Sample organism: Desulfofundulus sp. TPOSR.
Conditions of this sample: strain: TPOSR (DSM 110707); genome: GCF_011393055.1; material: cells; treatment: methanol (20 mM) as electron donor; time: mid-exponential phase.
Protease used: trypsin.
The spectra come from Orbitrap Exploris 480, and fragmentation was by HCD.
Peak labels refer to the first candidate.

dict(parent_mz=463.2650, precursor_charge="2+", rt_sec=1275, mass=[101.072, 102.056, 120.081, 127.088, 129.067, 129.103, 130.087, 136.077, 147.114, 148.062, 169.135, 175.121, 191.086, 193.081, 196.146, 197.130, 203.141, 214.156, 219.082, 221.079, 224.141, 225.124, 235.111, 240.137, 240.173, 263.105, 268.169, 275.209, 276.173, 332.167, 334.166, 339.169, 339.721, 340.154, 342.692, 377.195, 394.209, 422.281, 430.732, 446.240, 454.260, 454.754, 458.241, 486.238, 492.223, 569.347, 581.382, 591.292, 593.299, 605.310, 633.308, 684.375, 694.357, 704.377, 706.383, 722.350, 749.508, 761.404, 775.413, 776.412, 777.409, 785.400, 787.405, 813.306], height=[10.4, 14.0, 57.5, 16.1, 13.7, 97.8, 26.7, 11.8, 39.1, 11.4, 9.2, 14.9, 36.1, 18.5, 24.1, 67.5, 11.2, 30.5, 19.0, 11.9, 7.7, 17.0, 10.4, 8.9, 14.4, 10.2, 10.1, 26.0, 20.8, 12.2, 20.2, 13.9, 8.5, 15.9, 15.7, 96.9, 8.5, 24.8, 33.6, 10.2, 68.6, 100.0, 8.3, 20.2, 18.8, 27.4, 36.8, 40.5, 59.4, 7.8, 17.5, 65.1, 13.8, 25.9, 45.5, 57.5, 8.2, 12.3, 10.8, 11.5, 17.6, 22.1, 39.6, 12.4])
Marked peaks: [(101.072, "a1"), (120.081, "Imm-F"), (129.103, "y1-H2O"), (130.087, "y1-NH3"), (147.114, "y1"), (214.156, "a2"), (224.141, "b2-H2O"), (225.124, "b2-NH3"), (275.209, "y2"), (339.169, "b3-H2O"), (340.154, "b3-NH3"), (342.692, "y5++"), (422.281, "y3"), (454.260, "prec-H2O++"), (454.754, "prec-NH3++"), (486.238, "b4-H2O"), (569.347, "y4"), (633.308, "b5-H2O"), (684.375, "y5"), (761.404, "b6-H2O")]
Hits: {"QIDFFKK": "firm"}
Modifications: none | Calculated monoisotopic mass: 924.5069 Da | Mass error: +9.2 ppm | Intensity explained: 41% | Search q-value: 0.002 | Measured neutral mass: 924.515 Da